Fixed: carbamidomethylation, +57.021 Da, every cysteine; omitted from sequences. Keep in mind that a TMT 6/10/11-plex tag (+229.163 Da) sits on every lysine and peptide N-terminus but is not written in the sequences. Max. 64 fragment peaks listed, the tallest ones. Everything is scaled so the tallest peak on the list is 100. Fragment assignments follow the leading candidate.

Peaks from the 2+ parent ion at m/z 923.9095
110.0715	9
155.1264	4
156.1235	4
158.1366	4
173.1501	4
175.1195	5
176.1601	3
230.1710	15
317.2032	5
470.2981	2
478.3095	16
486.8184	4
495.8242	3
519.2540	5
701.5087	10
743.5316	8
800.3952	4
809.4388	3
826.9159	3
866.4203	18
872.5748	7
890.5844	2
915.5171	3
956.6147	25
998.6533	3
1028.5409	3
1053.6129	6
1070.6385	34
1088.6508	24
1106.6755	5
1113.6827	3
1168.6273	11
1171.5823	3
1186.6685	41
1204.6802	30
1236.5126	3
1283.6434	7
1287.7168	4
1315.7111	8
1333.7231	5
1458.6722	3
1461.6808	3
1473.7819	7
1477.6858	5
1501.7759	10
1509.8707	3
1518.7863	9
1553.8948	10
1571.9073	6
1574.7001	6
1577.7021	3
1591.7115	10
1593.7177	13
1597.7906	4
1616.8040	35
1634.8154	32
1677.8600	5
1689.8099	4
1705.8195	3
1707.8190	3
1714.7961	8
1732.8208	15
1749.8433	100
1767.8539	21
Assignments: cleaved tag = 230.1710, b2 = 743.5316, b3 = 872.5748, b5-H3PO4 = 1070.6385, b5 = 1168.6273, b6 = 1283.6434
Matches:
* KRET[Phospho]DDEGEDD	0.90
Modifications: phosphorylation on T4 | Calculated mass: 1845.8035 Da | Matched intensity: 12% | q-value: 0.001 | Source protein: Acidic leucine-rich nuclear phosphoprotein 32 family member B (ANP32B, Q92688) | Observed mass: 1845.804 Da | Order not fixed by the main ion series: K1-R2, T4-D5, E7-D11

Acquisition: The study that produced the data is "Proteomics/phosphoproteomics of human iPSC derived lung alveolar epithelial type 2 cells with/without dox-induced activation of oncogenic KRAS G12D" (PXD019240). In terms of species, the sample is from Homo sapiens. Conditions of this sample: strain: iPSC line with NKX2-1 GFP and SFTPC tdTomato reporters; material: iPSC-derived alveolar epithelial type 2 cells; genotype: doxycycline-inducible KRAS G12D in AAVS1; extract: phosphopeptide enrichment; tmt mix: doxycycline vs vehicle. Proteins were cut into peptides with trypsin. The instrument in this experiment was Q Exactive HF-X. The software merged each recognised isotope cluster into one peak at charge 1.